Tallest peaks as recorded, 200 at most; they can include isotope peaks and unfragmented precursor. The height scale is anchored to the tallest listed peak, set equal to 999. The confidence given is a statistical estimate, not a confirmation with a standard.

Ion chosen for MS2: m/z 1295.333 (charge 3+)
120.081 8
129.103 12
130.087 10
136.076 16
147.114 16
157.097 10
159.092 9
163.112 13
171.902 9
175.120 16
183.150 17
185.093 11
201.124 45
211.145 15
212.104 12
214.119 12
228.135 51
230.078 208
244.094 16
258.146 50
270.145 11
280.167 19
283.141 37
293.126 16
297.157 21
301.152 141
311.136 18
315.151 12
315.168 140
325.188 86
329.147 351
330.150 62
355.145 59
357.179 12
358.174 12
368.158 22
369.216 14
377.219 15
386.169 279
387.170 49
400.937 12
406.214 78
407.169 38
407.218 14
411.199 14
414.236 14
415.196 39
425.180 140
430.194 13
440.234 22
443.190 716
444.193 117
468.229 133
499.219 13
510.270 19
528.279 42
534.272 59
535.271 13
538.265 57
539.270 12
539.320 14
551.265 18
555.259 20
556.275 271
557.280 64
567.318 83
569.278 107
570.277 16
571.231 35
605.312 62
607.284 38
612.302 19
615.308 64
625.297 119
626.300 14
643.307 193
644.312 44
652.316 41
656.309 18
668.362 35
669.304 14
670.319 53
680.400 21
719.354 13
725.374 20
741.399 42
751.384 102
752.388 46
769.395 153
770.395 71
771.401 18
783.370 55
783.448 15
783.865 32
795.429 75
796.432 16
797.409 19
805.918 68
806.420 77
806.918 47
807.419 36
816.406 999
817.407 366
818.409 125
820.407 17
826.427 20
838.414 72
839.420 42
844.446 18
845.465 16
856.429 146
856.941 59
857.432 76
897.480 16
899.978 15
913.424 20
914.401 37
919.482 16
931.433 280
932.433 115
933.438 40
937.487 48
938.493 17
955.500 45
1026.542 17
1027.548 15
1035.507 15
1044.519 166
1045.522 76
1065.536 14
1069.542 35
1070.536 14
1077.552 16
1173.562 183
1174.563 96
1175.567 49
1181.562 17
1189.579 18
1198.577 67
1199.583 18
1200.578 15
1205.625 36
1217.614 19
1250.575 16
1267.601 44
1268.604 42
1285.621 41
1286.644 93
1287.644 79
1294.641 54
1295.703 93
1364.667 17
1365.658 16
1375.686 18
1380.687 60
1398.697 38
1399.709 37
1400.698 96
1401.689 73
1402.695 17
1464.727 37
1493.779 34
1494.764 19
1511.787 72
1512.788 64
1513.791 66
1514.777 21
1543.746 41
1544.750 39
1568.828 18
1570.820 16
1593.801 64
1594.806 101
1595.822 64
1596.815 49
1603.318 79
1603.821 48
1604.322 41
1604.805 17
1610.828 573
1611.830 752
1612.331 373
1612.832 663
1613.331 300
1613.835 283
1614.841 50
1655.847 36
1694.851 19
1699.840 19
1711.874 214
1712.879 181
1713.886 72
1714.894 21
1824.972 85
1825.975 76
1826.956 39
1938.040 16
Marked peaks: none
Sequences that fit: no peptide assigned

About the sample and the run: Proteins were subjected to digestion with trypsin. The mass spectrometer used was Orbitrap Fusion Lumos, with HCD as the fragmentation method.